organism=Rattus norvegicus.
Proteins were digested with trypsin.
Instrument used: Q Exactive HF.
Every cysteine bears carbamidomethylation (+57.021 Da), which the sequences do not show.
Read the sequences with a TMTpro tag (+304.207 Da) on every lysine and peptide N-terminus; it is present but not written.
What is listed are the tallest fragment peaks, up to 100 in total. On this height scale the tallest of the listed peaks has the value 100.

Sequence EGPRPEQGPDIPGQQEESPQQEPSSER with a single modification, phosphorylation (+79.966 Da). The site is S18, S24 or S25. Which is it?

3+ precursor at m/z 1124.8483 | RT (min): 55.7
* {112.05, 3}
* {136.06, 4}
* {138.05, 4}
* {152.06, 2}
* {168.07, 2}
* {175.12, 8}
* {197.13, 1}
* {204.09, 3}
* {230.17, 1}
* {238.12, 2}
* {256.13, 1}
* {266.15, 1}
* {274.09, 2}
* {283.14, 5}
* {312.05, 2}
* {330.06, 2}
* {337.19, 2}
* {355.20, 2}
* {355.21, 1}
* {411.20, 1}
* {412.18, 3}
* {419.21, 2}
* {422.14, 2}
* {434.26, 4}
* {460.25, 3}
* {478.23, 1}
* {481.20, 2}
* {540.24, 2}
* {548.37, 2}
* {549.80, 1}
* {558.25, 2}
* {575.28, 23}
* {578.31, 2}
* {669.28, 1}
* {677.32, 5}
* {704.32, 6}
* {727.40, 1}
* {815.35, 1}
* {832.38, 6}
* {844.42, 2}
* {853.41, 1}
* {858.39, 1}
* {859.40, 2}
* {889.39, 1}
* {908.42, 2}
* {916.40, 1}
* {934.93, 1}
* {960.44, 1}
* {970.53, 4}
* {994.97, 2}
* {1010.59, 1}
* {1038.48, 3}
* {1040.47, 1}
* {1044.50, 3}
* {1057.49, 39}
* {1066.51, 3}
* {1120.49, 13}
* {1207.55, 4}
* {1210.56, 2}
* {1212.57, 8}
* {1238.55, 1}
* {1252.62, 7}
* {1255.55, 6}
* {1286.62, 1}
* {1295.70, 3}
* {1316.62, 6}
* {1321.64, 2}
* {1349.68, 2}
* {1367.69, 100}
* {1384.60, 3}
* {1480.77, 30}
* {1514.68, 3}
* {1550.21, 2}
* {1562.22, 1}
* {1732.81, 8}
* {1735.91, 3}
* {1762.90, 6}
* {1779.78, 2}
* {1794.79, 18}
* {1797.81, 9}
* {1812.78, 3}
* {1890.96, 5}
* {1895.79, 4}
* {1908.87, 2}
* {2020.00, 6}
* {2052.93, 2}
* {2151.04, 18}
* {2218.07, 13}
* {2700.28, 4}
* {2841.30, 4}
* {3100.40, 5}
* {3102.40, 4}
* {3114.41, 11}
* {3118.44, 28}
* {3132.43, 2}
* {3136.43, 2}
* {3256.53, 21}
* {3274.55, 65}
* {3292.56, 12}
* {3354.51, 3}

The evidence from y5 at 575.28, y6 at 704.32 and y9 at 1057.49 fits S18 and not S24. A fit to y5 at 575.28, y6 at 704.32 and y9 at 1057.49 is obtained with S18 and not with S25. S18 is the site: EGPRPEQGPDIPGQQEES[+79.9663]PQQEPSSER.

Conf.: secure
Explained peaks: 1367.69 = b10; 1057.49 = y9; 1480.77 = b11; 575.28 = y5; 1794.79 = y16-H3PO4; 2218.07 = b18-H3PO4; 175.12 = y1; 2020.00 = b16; 1255.55 = y11-H3PO4; 704.32 = y6; 832.38 = y7; 1762.90 = b14; 1890.96 = b15; 283.14 = int(QGP); 434.26 = b1; 2841.30 = y26-H3PO4; 2700.28 = b22-H3PO4; 970.53 = b6; 1384.60 = y12-H3PO4; 1066.51 = b17-NH3^2; 412.18 = int(PEQG); 1349.68 = b10-H2O; 578.31 = b8^2; 558.25 = y5-NH3; 540.24 = int(PGQQE); 960.44 = y8; 669.28 = int(PGQQEE); 815.35 = y7-NH3; 411.20 = int(PGQQ); 727.40 = b4-NH3; 478.23 = y4; 549.80 = b7^2